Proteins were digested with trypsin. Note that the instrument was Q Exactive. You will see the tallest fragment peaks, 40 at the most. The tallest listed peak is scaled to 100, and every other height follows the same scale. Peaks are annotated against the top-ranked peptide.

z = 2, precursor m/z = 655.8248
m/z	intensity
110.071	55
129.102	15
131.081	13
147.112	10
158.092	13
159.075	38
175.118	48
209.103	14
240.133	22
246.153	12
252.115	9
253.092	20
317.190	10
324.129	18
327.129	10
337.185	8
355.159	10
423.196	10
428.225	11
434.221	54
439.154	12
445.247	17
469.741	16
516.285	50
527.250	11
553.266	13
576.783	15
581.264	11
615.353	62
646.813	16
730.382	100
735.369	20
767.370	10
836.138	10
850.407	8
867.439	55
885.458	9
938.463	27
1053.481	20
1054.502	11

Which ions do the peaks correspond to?
- y1 +R, 175.118
- y2 +A, 246.153
- y3 +A, 317.190
- y4 +Q, 445.247
- y5 +A, 516.285
- y6 +V, 615.353
- y7 +D, 730.382
- y8 +H, 867.439
- y8^2+, 434.221
- y9 +A, 938.463
- y9^2+, 469.741
- y10 +D, 1053.481
- y10^2+, 527.250
- y11^2+ +V, 576.783
- b2 +GT, 159.075
- b6, 581.264
- y1-17, 158.092
- y4-17, 428.225
- y8-17, 850.407
- b3-18, 240.133
- b4-18, 355.159
- a2, 131.081
- a6, 553.266
- precursor-18^2+, 646.813
- internal AH, 209.103
- internal HD, 253.092
- internal DAH, 324.129
- internal VDAH, 423.196
- internal DAHD, 439.154
- H immonium, 110.071

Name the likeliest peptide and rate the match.
GTVDAHDVAQAAR (prob. 0.99)

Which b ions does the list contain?
b2 and b6.

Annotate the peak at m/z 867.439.
The signal at m/z 867.439 is annotated y8: the last 8 residues (HDVAQAAR), charge 1+.

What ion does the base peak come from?
The ion observed at m/z 730.382 is y7. It represents the last 7 residues (DVAQAAR), charge 1+.

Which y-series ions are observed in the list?
y1, y2, y3, y4, y5, y6, y7, y8, y9, y10 and y11.